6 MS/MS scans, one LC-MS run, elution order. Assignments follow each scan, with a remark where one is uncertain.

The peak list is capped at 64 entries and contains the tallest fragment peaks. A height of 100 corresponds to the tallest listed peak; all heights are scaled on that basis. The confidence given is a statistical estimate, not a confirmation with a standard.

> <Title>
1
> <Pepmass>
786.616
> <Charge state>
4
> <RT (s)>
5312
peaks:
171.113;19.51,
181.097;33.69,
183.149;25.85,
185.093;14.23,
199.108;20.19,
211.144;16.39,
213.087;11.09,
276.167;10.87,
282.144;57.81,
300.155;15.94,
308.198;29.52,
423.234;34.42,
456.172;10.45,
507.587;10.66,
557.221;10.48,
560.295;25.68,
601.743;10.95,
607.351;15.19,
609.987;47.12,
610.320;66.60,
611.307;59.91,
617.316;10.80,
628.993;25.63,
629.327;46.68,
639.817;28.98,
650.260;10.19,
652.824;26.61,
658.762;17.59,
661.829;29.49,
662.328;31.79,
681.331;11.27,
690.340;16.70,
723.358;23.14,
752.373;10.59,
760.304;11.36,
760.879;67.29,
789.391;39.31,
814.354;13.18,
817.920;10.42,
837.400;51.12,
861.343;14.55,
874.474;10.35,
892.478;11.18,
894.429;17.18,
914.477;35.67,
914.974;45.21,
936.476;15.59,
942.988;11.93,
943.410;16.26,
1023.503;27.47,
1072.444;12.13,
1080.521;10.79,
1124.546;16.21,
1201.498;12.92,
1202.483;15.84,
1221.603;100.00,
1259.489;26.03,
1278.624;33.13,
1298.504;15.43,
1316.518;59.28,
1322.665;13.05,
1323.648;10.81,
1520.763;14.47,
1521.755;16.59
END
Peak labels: 1221.603: y10; 760.879: y13²⁺; 610.320: y16³⁺ 13C; 611.307: y10²⁺; 1316.518: b11; 282.144: PTT-H2O internal; 837.400: y6; 609.987: y16³⁺; 914.974: y16²⁺ 13C; 914.477: y16²⁺; 423.234: y3; 181.097: PT-H2O internal; 662.328: y11²⁺ 13C; 308.198: PPL internal; 661.829: y11²⁺; 1023.503: y8; 652.824: y11-H2O²⁺; 183.149: PL-CO internal; 560.295: y4; 723.358: y5; 199.108: PT internal; 171.113: PT-CO internal; 658.762: b11²⁺; 1521.755: y13 13C; 211.144: PL internal; 943.410: b8; 1124.546: y9; 300.155: PTT internal; 936.476: y7; 1298.504: b11-H2O; 1520.763: y13; 185.093: PD-CO internal; 814.354: b7; 1322.665: y11; 1201.498: b10; 1072.444: b9; 213.087: PD internal; 276.167: y2; 507.587: y13³⁺; 752.373: y13-NH3²⁺; 557.221: b5; 456.172: b4
Rank 1: (cam)-GPDETKEEEEDPPLPTTPTSVNYHFTR
Confidence in the match: moderate

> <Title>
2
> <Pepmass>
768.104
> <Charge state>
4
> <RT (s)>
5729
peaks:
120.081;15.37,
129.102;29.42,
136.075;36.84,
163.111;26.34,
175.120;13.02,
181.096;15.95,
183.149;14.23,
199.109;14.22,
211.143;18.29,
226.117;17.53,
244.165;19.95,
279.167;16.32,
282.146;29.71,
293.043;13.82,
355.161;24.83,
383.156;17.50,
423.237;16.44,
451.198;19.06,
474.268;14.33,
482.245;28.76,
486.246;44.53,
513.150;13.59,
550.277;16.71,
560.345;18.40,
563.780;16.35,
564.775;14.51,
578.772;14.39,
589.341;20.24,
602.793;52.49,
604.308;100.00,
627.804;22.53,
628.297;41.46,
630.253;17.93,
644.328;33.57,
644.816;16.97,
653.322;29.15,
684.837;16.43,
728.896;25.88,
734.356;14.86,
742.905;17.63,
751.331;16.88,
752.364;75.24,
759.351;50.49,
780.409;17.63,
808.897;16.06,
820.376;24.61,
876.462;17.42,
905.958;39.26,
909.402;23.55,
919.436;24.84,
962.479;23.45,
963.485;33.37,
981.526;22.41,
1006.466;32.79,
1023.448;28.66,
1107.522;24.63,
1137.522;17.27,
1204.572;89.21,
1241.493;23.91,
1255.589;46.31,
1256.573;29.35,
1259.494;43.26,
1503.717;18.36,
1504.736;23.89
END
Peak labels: 604.308: y16³⁺; 1204.572: y10; 752.364: y13²⁺; 602.793: y10²⁺; 1259.494: b11; 628.297: b6; 905.958: y16²⁺; 136.075: imm Y; 963.485: y17²⁺; 1006.466: y8; 653.322: y11²⁺; 1023.448: b19-H2O²⁺; 919.436: y7; 1107.522: y9; 820.376: y6; 1241.493: b11-H2O; 1503.717: y13; 211.143: PL internal; 630.253: b11²⁺; 423.237: y3; 808.897: y14²⁺; 181.096: PT-H2O internal; 120.081: imm F; 183.149: PL-CO internal; 199.109: PT internal; 175.120: y1
Rank 1: GPDETKEEEEDPPLPTTPTSVN(-nh3)YHFTR
Confidence in the match: moderate

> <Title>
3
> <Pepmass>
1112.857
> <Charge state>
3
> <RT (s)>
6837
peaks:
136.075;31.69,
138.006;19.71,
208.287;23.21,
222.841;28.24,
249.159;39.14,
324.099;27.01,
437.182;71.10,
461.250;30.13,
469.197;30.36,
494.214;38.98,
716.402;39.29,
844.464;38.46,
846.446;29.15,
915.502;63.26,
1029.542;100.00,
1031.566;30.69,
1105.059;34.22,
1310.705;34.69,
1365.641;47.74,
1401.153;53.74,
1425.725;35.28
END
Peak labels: 1029.542: y10; 437.182: b3; 915.502: y9; 1401.153: y26²⁺; 1365.641: y25²⁺; 716.402: y7; 249.159: a2; 844.464: y8; 1425.725: y14; 1310.705: y13; 136.075: imm Y; 461.250: y4; 324.099: YC(cam) internal
Rank 1: IYC(cam)VAC(cam)QELDSDVDKDN(deam)PALNAQAALSQAR
Confidence in the match: moderate
Could also be: IYC(cam)VAC(cam)Q(deam)ELDSDVDKDNPALNAQAALSQAR, very weak
Localization is not certain.

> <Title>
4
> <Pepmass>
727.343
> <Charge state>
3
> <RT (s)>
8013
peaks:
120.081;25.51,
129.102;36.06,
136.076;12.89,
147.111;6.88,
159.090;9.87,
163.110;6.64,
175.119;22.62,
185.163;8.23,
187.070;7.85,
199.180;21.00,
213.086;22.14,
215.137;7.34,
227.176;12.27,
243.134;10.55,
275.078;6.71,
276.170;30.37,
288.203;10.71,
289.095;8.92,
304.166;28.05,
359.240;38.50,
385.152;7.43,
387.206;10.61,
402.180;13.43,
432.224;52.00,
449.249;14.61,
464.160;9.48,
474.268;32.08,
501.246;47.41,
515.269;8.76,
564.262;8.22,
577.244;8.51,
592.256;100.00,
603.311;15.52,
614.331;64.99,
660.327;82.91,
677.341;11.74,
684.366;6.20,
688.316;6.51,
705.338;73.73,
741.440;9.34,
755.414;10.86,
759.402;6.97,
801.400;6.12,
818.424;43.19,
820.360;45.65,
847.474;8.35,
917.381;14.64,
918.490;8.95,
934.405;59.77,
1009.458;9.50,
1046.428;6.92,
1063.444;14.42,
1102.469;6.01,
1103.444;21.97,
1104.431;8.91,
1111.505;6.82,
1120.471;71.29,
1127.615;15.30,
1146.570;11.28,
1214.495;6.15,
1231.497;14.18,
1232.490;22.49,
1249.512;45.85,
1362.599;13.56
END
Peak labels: 592.256: b4; 660.327: y6; 705.338: b5; 1120.471: y10; 934.405: y8; 432.224: b3; 1249.512: y11; 820.360: y7; 818.424: b6; 359.240: y3; 129.102: a1; 474.268: y4; 276.170: a2; 304.166: b2; 120.081: imm F; 175.119: y1; 1232.490: y11-NH3; 1103.444: y10-NH3; 199.180: LL-CO internal; 603.311: y5; 917.381: y8-NH3; 1063.444: y9; 1231.497: y11-H2O; 1362.599: y12; 402.180: QC(cam)L internal; 227.176: LL internal; 677.341: a5; 288.203: y2; 387.206: C(cam)LL internal; 243.134: IE internal; 289.095: QC(cam) internal; 515.269: QC(cam)LL internal; 564.262: a4; 187.070: EG internal; 215.137: IE-CO internal; 1046.428: y9-NH3; 275.078: NC(cam) internal; 688.316: b5-NH3; 801.400: b6-NH3; 1102.469: y10-H2O
Rank 1: (cam)-VFQC(cam)LLIEGENC(cam)GEDALR
Confidence in the match: moderate

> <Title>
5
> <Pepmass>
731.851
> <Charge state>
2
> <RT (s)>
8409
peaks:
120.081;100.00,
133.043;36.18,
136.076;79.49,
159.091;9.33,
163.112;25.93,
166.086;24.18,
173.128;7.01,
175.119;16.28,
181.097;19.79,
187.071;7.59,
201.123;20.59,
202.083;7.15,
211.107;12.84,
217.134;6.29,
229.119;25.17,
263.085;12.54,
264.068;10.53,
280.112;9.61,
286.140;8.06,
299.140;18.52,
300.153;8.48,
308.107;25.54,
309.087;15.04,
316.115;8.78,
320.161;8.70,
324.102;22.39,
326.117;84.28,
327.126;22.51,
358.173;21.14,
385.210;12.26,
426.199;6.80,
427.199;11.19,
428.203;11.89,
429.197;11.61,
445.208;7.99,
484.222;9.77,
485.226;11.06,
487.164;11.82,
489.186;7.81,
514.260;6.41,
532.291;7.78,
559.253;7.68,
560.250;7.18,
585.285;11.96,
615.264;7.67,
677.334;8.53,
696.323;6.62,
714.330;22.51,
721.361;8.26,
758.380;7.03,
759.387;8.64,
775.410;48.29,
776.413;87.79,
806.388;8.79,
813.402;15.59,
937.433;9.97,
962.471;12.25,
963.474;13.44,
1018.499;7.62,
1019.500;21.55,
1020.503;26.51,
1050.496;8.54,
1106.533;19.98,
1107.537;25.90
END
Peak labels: 120.081: imm F; 775.410: y6; 358.173: b3; 175.119: y1; 211.107: b2; 427.199: b4-H2O; 484.222: b5-H2O; 445.208: b4; 559.253: b6; 1018.499: y9; 202.083: SGG internal; 758.380: y6-NH3; 514.260: y4-NH3
Rank 1: IN(-nh3)FSGGEPFLQDR
Confidence in the match: moderate

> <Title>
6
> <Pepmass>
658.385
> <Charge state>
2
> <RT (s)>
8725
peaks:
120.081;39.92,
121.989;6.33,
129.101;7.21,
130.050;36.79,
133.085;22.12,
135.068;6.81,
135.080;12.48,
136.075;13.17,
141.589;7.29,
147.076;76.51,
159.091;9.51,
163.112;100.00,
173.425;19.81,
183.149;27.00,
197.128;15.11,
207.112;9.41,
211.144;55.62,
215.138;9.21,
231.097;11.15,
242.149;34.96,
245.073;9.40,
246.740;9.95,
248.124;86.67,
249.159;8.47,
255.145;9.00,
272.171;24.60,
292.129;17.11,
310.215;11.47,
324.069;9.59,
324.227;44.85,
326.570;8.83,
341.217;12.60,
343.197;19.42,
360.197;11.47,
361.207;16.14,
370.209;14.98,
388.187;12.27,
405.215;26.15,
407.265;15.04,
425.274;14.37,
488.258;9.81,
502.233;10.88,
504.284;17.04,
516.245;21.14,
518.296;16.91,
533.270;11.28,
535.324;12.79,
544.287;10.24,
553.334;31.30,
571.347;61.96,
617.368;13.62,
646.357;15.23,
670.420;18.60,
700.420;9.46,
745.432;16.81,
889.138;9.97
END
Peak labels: 248.124: y2; 147.076: y1; 571.347: y5; 211.144: PI internal; 324.227: PIL internal; 130.050: y1-NH3; 242.149: b3; 553.334: y5-H2O; 183.149: PI-CO internal; 405.215: LQY internal; 516.245: b5-NH3; 343.197: y3-H2O; 670.420: y6; 292.129: QY internal; 504.284: QYLV internal; 518.296: LQYL internal; 745.432: b7; 361.207: y3; 646.357: b6; 197.128: VP internal; 370.209: b4; 425.274: PILT internal; 136.075: imm Y; 310.215: LVP internal; 533.270: b5; 231.097: y2-NH3; 215.138: LT internal
Rank 1: GALQYLVPILTQ
Confidence in the match: very strong

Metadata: Derived from Homo sapiens. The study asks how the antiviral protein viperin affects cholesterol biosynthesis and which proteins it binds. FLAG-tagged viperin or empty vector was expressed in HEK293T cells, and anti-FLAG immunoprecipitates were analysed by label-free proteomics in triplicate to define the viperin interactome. Sample conditions: strain: HEK293T; material: cells; genotype: 3x-FLAG-viperin overexpression; treatment: anti-FLAG pull-down; extract: anti-FLAG immunoprecipitation. Proteolysis was carried out with trypsin. Precursors were fragmented using HCD; instrument: Orbitrap Fusion.